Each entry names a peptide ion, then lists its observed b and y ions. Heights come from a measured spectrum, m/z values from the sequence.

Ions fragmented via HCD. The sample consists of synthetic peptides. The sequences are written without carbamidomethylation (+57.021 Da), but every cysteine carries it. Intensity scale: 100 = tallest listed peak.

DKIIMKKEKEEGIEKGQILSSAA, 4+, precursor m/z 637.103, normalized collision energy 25
819.452 100 b22^3
795.773 95 b21^3
737.752 52 b19^3
161.092 50 y2
700.057 47 b18^3
766.763 41 b20^3
810.793 16 y22^3
248.124 14 y3
746.404 14 y8
771.932 12 b13^2
836.453 12 b14^2
244.129 10 b2
606.327 10 y17^3
335.156 9 y4
357.213 9 b3
686.879 9 b11^2
662.363 7 b17^3
514.957 5 b13^3
601.338 5 b5
622.358 5 b10^2
715.390 5 b12^2
993.040 5 b17^2
1049.583 5 b18^2
470.297 3 b4
557.836 3 b9^2
730.400 3 y20^3
768.094 3 y21^3
900.500 3 b15^2
929.011 3 b16^2

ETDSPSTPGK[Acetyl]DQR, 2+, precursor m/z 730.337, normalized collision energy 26
742.384 100 y6
1027.517 57 y9
514.262 41 y9^2
843.432 15 y7
930.464 12 y8
303.178 10 y2
433.157 10 b4
557.778 9 y10^2
718.289 9 b7
1114.549 8 y10
1229.576 7 y11
418.204 5 y3
231.098 4 b2
346.124 4 b3
371.696 3 y6^2
645.331 3 y5
175.119 2 y1
615.292 2 y11^2
617.241 2 b6
422.220 1 y7^2
530.209 1 b5
588.310 1 y4
1157.496 1 b11

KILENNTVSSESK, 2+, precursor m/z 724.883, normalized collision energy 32
1207.580 100 y11
234.145 54 y2
537.251 48 y5
1094.496 46 y10
965.453 38 y9
1320.664 26 y12
450.219 18 y4
636.320 18 y6
242.186 16 b2
737.368 16 y7
851.411 16 y8
147.113 14 y1
355.270 12 b3
912.515 12 b8
1215.622 12 b11
484.313 8 b4
363.187 6 y3
813.446 6 b7
999.547 6 b9
1302.654 6 b12
598.356 4 b5
712.399 4 b6
1086.579 4 b10
407.227 2 b7^2
604.294 2 y11^2

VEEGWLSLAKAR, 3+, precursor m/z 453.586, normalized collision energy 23
565.819 100 y10^2
630.341 51 y11^2
229.118 28 b2
501.298 22 y9^2
645.404 9 y6
758.488 5 y7
379.748 4 y7^2
445.288 4 y4
472.787 4 y8^2
323.206 3 y6^2
558.372 3 y5
358.161 2 b3
374.251 2 y3

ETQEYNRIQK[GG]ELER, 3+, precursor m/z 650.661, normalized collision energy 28
796.413 100 y11^2
731.892 89 y10^2
860.442 66 y12^2
650.360 60 y9^2
788.426 19 y5
593.339 15 y8^2
546.288 12 y4
916.485 12 y6
175.119 6 y1
417.246 6 y3
231.098 5 b2
910.966 5 y13^2
394.717 4 y5^2
304.162 3 y2
1029.569 3 y7
359.156 2 b3
458.746 2 y6^2
488.199 2 b4
515.288 1 y7^2

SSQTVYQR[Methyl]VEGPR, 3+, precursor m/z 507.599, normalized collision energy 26
609.833 100 y10^2
509.775 48 y8^2
673.862 45 y11^2
559.309 35 y9^2
175.071 9 b2
428.243 7 y7^2
364.214 4 y6^2
404.178 4 b4
717.378 4 y12^2
303.130 2 b3
329.193 2 y3
458.236 1 y4

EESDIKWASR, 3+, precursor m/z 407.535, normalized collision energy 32
519.267 100 y4
333.188 39 y3
647.362 35 y5
324.185 17 y5^2
262.151 15 y2
481.756 13 y8^2
175.119 12 y1
380.727 7 y6^2
438.240 5 y7^2
760.446 5 y6
875.473 2 y7

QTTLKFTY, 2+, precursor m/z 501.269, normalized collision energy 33
182.081 100 y1
283.129 53 y2
558.292 41 y4
671.376 16 y5
772.424 14 y6
230.114 12 b2
410.732 9 b7^2
430.197 8 y3
820.456 6 b7
719.409 3 b6
873.472 3 y7
331.161 2 b3
572.340 2 b5

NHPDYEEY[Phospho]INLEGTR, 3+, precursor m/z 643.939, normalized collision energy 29
689.358 100 y6
462.231 70 y4
885.337 65 b7
1128.367 60 b8
575.315 55 y5
333.188 52 y3
756.295 32 b6
802.442 24 y7
564.687 23 b8^2
627.252 23 b5
252.109 20 b2
1045.471 19 y8
1241.451 12 b9
175.119 10 y1
1355.494 8 b10
464.189 7 b4
734.793 4 b11^2
1174.514 4 y9
345.182 3 y6^2
378.651 3 b6^2

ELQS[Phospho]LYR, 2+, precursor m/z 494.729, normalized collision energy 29
338.182 100 y2
175.119 55 y1
618.265 41 y4
451.266 27 y3
373.665 16 y5^2
243.134 12 b2
746.323 8 y5
430.207 6 y6^2
859.407 6 y6

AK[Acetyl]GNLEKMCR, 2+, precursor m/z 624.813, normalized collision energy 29
1007.476 100 y8
589.294 47 y9^2
242.150 35 b2
594.285 31 y4
504.242 25 y8^2
723.328 24 y5
836.412 16 y6
466.190 15 y3
299.171 11 b3
335.150 11 y2
950.455 11 y7
175.119 9 y1
413.214 4 b4
475.731 4 y7^2
526.298 3 b5
914.476 3 b8

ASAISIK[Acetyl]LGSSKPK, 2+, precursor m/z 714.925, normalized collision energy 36
1086.652 100 y10
886.536 70 y8
603.346 59 y6
716.430 56 y7
244.166 47 y2
230.114 33 b3
999.620 30 y9
546.325 13 y5
1199.736 13 y11
159.076 11 b2
430.230 11 b5
459.293 10 y4
343.198 9 b4
372.261 9 y3
543.830 9 y10^2
147.113 7 y1
443.771 7 y8^2
600.372 6 y11^2
500.314 4 y9^2
1270.773 4 y12
442.266 3 b9^2
543.314 3 b6
635.890 1 y12^2
713.419 1 b7

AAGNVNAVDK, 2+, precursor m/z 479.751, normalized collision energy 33
816.421 100 y8
546.288 55 y5
143.081 46 b2
645.357 33 y6
147.113 32 y1
262.140 28 y2
432.245 24 y4
759.400 19 y7
361.208 17 y3
887.458 12 y9
200.103 9 b3
314.146 8 b4
413.214 6 b5
444.233 3 y9^2
323.182 2 y6^2
380.203 2 y7^2

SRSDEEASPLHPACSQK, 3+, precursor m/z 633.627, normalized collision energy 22
605.278 100 b11^2
690.324 65 y6
519.263 21 y9^2
598.298 18 y11^2
414.195 16 y7^2
1072.491 14 b10
862.354 12 b8
876.884 12 b16^2
480.207 7 b9^2
727.341 7 y13^2
827.383 7 y7
828.370 7 y15^2
147.113 5 y1
562.779 5 y10^2
345.666 4 y6^2
431.680 4 b8^2
446.199 4 b4
653.805 4 b12^2
662.819 4 y12^2
769.339 4 b14^2
812.855 4 b15^2
536.749 2 b10^2
593.271 2 y5
689.323 2 b13^2
775.322 2 b7
1037.520 2 y9